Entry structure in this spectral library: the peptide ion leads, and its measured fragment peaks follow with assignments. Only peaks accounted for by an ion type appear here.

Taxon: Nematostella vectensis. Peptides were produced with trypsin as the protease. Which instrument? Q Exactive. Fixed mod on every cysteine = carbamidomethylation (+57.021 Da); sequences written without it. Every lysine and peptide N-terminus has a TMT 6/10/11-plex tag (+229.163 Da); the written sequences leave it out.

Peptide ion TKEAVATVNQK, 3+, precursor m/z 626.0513
BEGIN PEAKS
230.169   100.0 (tag ion),
376.274   47.2 (y1+),
504.333   11.0 (y2+),
618.375   31.5 (y3+),
717.443   9.2 (y4+),
817.517   19.4 (b3+),
818.487   12.5 (y5+),
888.552   31.9 (b4+),
889.529   13.2 (y6+),
959.626   16.1 (a5+),
987.621   41.0 (b5+),
1058.657   39.7 (b6+),
1141.695   17.0 (b7-H2O+),
1159.705   30.1 (b7+),
1258.776   11.7 (b8+),
1372.815   11.5 (b9+)
END PEAKS
Match probability: 99%

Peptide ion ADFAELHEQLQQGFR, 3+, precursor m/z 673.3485
BEGIN PEAKS
101.071   3.4 (Imm-Q),
102.055   8.0 (Imm-E),
110.071   100.0 (Imm-H),
112.087   2.6 (Imm-R-NH3),
120.080   11.8 (Imm-F),
158.092   3.6 (y1-NH3+),
175.118   13.2 (y1+),
223.155   2.8 (internal LH-CO),
230.169   16.1 (tag ion),
239.113   3.6 (internal HE-CO),
249.097   2.9 (internal HE-H2O),
251.149   6.8 (internal LH),
267.108   5.7 (internal HE),
301.206   2.3 (b1+),
305.160   2.5 (y2-NH3+),
379.207   4.7 (y3+),
416.233   10.8 (b2+),
563.302   9.7 (b3+),
618.296   2.5 (y5-NH3+),
634.338   14.6 (b4+),
735.383   7.5 (a5+),
748.407   8.9 (y6+),
763.379   45.7 (b5+),
848.471   3.1 (a6+),
859.441   5.5 (y7-NH3+),
876.464   38.0 (b6+),
985.523   2.2 (a7+),
987.496   3.5 (y8-H2O+),
1005.507   22.0 (y8+),
1013.524   8.8 (b7+),
1142.566   17.1 (b8+)
END PEAKS
Match probability: 99%

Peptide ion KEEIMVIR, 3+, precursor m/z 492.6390
BEGIN PEAKS
104.053   9.3 (Imm-M),
112.087   8.8 (Imm-R-NH3),
158.092   15.0 (y1-NH3+),
175.118   93.7 (y1+),
230.169   33.3 (tag ion),
271.175   12.6 (y2-NH3+),
518.310   9.9 (y4+),
559.431   13.1 (a1+),
631.394   12.2 (y5+),
688.473   10.0 (a2+),
716.467   14.0 (b2+),
760.436   10.6 (y6+),
817.516   12.5 (a3+),
845.510   42.3 (b3+),
889.477   11.6 (y7+),
930.599   15.6 (a4+),
958.594   56.1 (b4+),
1061.637   16.3 (a5+),
1089.634   100.0 (b5+),
1160.706   11.3 (a6+),
1188.701   42.5 (b6+)
END PEAKS
Match probability: 99%

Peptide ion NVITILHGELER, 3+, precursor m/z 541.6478
BEGIN PEAKS
110.070   100.0 (Imm-H),
112.086   3.9 (Imm-R-NH3),
158.090   5.0 (y1-NH3+),
175.117   33.9 (y1+),
195.085   8.5 (internal HG),
215.136   3.3 (internal IT),
223.152   3.6 (internal LH-CO),
230.167   6.6 (tag ion),
251.147   6.3 (internal LH),
287.131   4.1 (y2-NH3+),
306.116   3.3 (internal HGE-H2O),
324.126   5.1 (internal HGE),
344.209   15.2 (b1+),
400.214   3.4 (y3-NH3+),
415.282   11.2 (a2+),
417.240   11.9 (y3+),
437.209   5.3 (internal LHGE),
443.276   47.1 (b2+),
546.282   5.9 (y4+),
556.359   36.2 (b3+),
603.302   69.8 (y5+),
629.411   3.1 (a4+),
639.395   37.1 (b4-H2O+),
657.405   80.6 (b4+),
723.334   3.8 (y6-NH3+),
740.359   97.7 (y6+),
742.493   6.1 (a5+),
752.477   18.2 (b5-H2O+),
770.487   28.9 (b5+),
853.442   22.5 (y7+),
883.569   13.4 (b6+),
966.523   4.6 (y8+),
1067.569   6.0 (y9+),
1206.688   3.9 (b9+)
END PEAKS
Match probability: 99%